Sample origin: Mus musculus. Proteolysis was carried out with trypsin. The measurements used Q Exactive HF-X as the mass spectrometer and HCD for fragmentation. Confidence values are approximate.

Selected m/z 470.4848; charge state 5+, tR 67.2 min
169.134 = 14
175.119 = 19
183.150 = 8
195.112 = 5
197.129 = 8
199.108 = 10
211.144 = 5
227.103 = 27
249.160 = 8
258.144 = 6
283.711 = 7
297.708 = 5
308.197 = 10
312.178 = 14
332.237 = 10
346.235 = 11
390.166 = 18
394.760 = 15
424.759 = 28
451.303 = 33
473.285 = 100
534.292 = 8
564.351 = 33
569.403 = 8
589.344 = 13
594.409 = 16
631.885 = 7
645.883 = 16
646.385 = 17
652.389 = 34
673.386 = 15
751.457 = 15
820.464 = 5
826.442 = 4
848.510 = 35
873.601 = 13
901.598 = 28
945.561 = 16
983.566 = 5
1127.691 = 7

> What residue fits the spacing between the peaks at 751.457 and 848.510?
The interval measures 97.053 and matches proline (P), residue mass 97.053.

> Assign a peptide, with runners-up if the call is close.
RKVPIPPIPEYLPPVNLIHR (0.99)

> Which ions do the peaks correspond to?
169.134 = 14 internal VP-CO
175.119 = 19 y(1)
183.150 = 8 internal PI-CO
195.112 = 5 internal PP
197.129 = 8 internal VP
199.108 = 10 internal PE-CO
211.144 = 5 internal PI
227.103 = 27 internal PE
249.160 = 8 unknown
258.144 = 6 unknown
283.711 = 7 unknown
297.708 = 5 b(5)++
308.197 = 10 internal PIP
312.178 = 14 y(2)
332.237 = 10 unknown
346.235 = 11 b(6)++
390.166 = 18 internal PEY
394.760 = 15 b(7)++
424.759 = 28 y(7)++
451.303 = 33 b(8)++
473.285 = 100 y(8)++
534.292 = 8 internal PPIPE
564.351 = 33 b(10)++
569.403 = 8 unknown
589.344 = 13 unknown
594.409 = 16 b(5)
631.885 = 7 unknown
645.883 = 16 b(11)++
646.385 = 17 b(11)++ iso1
652.389 = 34 y(5)
673.386 = 15 unknown
751.457 = 15 y(6)
820.464 = 5 y(14)-H2O++
826.442 = 4 unknown
848.510 = 35 y(7)
873.601 = 13 a(8)
901.598 = 28 b(8)
945.561 = 16 y(8)
983.566 = 5 unknown
1127.691 = 7 b(10)

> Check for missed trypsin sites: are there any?
2, located after R1 and K2.

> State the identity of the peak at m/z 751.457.
The peak at m/z 751.457 is y(6): the last 6 residues (VNLIHR), charge 1+.

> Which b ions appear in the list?
b5, b6, b7, b8, b10 and b11.

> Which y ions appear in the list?
y1, y2, y5, y6, y7 and y8.